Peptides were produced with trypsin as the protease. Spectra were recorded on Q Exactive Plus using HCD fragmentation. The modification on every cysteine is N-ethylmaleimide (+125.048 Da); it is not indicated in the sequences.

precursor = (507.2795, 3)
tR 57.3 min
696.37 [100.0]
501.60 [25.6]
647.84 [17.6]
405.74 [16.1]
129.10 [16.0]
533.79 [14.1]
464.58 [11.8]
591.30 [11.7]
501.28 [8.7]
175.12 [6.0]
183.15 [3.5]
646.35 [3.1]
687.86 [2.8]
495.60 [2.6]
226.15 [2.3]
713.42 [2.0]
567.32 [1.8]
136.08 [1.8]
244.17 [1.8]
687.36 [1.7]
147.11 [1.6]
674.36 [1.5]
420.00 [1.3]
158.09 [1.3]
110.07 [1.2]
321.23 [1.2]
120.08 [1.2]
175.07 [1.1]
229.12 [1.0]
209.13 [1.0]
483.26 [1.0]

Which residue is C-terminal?
The residue is arginine (R).

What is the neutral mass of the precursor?
Result 1518.817 Da; calc: (m/z − 1.00728) × 3.

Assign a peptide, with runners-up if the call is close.
KPLDTYRPSSTVR
ID confidence: 99%

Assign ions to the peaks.
136.08 = imm(Y); 158.09 = y1-NH3; 175.07 = SS internal; 175.12 = y1; 209.13 = b2-NH3; 226.15 = b2; 229.12 = LD internal; 321.23 = b3-H2O; 464.58 = y12+++; 483.26 = y8++; 501.28 = parent-H2O+++; 501.60 = parent-NH3+++; 533.79 = y9++; 591.30 = y10++; 646.35 = y6; 647.84 = y11++; 687.36 = y12-H2O++; 687.86 = y12-NH3++; 696.37 = y12++